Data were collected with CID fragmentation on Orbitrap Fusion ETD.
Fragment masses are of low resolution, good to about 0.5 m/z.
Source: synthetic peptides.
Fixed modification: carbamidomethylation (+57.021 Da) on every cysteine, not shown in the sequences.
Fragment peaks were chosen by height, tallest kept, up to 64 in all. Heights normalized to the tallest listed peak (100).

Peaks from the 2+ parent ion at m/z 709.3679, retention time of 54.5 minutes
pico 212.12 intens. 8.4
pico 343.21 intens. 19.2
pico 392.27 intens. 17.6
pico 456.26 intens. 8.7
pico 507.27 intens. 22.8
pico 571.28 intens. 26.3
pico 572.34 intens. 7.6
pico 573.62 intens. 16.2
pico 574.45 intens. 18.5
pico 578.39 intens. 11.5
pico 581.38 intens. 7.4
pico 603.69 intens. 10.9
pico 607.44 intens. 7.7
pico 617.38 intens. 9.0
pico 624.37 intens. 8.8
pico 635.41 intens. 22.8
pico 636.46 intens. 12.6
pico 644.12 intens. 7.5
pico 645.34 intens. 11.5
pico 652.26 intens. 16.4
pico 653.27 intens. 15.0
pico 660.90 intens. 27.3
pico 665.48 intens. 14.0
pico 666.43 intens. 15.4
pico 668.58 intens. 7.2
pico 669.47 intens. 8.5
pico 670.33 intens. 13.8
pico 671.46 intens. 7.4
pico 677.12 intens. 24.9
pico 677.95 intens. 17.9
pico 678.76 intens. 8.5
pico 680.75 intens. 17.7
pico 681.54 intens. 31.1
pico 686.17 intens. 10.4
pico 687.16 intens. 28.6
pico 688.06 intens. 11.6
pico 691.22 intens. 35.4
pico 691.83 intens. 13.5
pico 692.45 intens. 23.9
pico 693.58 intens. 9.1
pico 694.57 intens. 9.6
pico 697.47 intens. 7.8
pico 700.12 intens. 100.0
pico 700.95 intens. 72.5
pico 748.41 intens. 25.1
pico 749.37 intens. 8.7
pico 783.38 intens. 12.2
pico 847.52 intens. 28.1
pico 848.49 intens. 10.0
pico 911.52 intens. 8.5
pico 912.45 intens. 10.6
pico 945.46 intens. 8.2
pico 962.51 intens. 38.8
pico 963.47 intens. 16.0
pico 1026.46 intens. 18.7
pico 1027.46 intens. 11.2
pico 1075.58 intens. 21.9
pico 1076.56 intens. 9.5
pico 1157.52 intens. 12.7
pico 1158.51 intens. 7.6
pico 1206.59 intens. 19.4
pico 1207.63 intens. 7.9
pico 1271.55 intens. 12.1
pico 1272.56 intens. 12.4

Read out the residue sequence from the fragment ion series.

For the precursor at m/z 709.3679 in charge state 2+, the neutral mass is 1416.721 Da.

The y ladder begins at 19.018 (water plus a proton) and is read from the C-terminus:
y(n) 392.27: +373.25 = unidentified residues
y(n) 507.27: +115.00 = D
y(n) 635.41: +128.14 = K/Q
y(n) 748.41: +113.00 = L/I
y(n) 847.52: +99.11 = V
y(n) 962.51: +114.99 = D
y(n) 1075.58: +113.07 = L/I
y(n) 1206.59: +131.01 = M
Going from the last y ion to the whole peptide (MH+): 211.14 = a gap that fits N + P (order open)

Start at 1.007 (a proton) and follow the b series from the N-terminus:
b2 212.12: +211.11 = a gap that fits N + P (order open)
b3 343.21: +131.09 = M
b4 456.26: +113.05 = L/I
b5 571.28: +115.02 = D
b6 670.33: +99.05 = V
b7 783.38: +113.05 = L/I
b8 911.52: +128.14 = K/Q
b9 1026.46: +114.94 = D
b10 1157.52: +131.06 = M
b11 1271.55: +114.03 = N
What remains between the final b ion and the whole peptide (MH+, less water)? 128.17 = K/Q

That gives <211.11>MLDVL(K/Q)DMN(K/Q); these steps do not settle the rest. Leu and Ile weigh the same, so both are written L.

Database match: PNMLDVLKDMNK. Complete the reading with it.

The gap of 211.11 is PN, calculated 211.096.
The peptide's calculated mass is 1416.711 Da.

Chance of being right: 90%
Peak annotations:
- 212.12: b2
- 343.21: b3
- 392.27: y3
- 456.26: b4
- 507.27: y4
- 571.28: b5
- 572.34: b5 isotope
- 617.38: y5-18
- 635.41: y5
- 660.90: y11^2
- 670.33: b6
- 671.46: b6 isotope
- 700.12: parent-18^2
- 748.41: y6
- 749.37: y6 isotope
- 783.38: b7
- 847.52: y7
- 848.49: y7 isotope
- 911.52: b8
- 945.46: y8-17
- 962.51: y8
- 963.47: y8 isotope
- 1026.46: b9
- 1027.46: b9 isotope
- 1075.58: y9
- 1076.56: y9 isotope
- 1157.52: b10
- 1158.51: b10 isotope
- 1206.59: y10
- 1207.63: y10 isotope
- 1271.55: b11